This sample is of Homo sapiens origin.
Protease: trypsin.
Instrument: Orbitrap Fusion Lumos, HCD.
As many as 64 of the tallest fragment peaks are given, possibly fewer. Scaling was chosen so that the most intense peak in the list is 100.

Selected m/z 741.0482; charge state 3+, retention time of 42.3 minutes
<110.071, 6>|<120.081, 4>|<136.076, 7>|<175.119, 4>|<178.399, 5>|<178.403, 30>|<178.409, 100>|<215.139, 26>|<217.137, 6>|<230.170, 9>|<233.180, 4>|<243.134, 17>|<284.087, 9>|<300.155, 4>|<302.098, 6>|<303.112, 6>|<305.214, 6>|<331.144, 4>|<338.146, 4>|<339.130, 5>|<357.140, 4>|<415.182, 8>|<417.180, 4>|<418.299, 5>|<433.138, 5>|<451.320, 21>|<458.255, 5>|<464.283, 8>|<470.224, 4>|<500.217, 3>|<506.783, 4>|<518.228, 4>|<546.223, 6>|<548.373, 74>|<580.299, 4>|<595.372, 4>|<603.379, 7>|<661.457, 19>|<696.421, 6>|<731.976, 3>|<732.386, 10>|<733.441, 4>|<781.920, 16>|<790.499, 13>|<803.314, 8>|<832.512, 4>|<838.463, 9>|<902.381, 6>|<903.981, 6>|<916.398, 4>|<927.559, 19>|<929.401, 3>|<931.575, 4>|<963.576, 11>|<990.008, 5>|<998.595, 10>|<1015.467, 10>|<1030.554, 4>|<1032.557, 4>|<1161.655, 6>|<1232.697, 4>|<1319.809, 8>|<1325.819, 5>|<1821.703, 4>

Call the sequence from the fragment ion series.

The neutral mass is 2220.123 Da for the 3+ precursor at m/z 741.0482.

With water plus a proton (19.018) as the starting point, the y ladder from the C-terminus reads:
y1 451.320: +432.302 = K(+304.21)
y2 548.373: +97.053 = P
y3 661.457: +113.084 = L/I
y4 790.499: +129.042 = E
y5 927.559: +137.060 = H
y6 998.595: +71.036 = A
y7 1161.655: +163.060 = Y
y8 1232.697: +71.042 = A
From the last y ion to the whole peptide (MH+): 988.43 = a gap, not read here

We read the b series from the N-terminus, starting from a proton (1.007):
b2 243.134: +242.127 = tentatively E + L/I, order unknown
b3 300.155: +57.021 = G
b4 415.182: +115.027 = D
b5 546.223: +131.041 = M

b 546.223 plus y 1232.697 differs from the neutral mass plus two protons by 443.22 = a gap, not read here

Partial sequence: (242.127 Da)GDM(443.22 Da)AYAHELPK[TMTpro]. Mass does not tell L from I, so L stands for either.

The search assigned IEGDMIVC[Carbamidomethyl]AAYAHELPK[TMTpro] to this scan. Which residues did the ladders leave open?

The gap of 242.127 is IE, calculated 242.127.
The gap of 443.22 is IVC[Carbamidomethyl]A, calculated 443.220.
The peptide's calculated mass is 2220.124 Da.

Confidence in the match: firm, 99%
Marked peaks:
110.071,imm. H
136.076,imm. Y
215.139,a2
243.134,b2
284.087,internal EGD-H2O
300.155,b3
302.098,internal EGD
303.112,internal C[Carbamidomethyl]AA
305.214,cleaved tag
331.144,internal VC[Carbamidomethyl]A
338.146,internal AHE
415.182,b4
417.180,internal GDMI
433.138,internal EGDM
451.320,y1
464.283,y5++
518.228,a5
546.223,b5
548.373,y2
661.457,y3
732.386,y10++
781.920,y11++
790.499,y4
838.463,y12++
903.981,y13++
927.559,y5
990.008,y15++
998.595,y6
1161.655,y7
1232.697,y8